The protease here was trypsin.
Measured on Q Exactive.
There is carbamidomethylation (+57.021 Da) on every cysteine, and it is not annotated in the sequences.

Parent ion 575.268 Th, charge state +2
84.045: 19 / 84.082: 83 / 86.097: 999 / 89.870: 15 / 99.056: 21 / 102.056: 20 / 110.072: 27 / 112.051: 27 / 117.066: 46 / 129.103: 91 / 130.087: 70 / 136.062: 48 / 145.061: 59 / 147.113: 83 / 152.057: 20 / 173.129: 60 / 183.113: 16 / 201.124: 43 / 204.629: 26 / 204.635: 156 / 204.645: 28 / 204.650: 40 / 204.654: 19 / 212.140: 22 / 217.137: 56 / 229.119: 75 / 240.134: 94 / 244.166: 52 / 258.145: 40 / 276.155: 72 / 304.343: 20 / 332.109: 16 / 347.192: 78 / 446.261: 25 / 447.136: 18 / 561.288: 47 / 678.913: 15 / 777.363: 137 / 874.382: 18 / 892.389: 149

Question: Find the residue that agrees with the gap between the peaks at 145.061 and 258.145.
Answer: Peak-to-peak difference 113.084; matches leucine or isoleucine (L/I), residue mass 113.084.

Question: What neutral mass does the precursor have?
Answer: Multiplying (m/z − 1.00728) by 2 gives a neutral mass of 1148.521 Da.

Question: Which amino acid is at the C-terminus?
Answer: Lysine, i.e. K.

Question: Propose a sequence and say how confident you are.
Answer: GSIDSEDVAEK, almost certain

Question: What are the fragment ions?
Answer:
m/z 84.045: E-H2O immonium
m/z 84.082: K-NH3 immonium
m/z 86.097: L/I immonium
m/z 102.056: E immonium
m/z 117.066: a2
m/z 129.103: y1-H2O
m/z 130.087: y1-NH3
m/z 145.061: b2
m/z 147.113: y1
m/z 173.129: int SI-CO
m/z 183.113: int SI-H2O
m/z 201.124: int SI
m/z 229.119: int ID
m/z 240.134: b3-H2O
m/z 258.145: b3
m/z 276.155: y2
m/z 332.109: int DSE
m/z 347.192: y3
m/z 446.261: y4
m/z 447.136: int DSED
m/z 561.288: y5
m/z 777.363: y7
m/z 874.382: b9
m/z 892.389: y8

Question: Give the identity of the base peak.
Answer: m/z 86.097 is assigned as L/I immonium, that is, the immonium ion of leucine or isoleucine.

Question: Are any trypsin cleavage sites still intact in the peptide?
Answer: Zero.

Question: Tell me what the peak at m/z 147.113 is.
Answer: m/z: 147.113 | Ion: y1 | Description: the last residue (K), charge 1+

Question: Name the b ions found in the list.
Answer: b2, b3 and b9.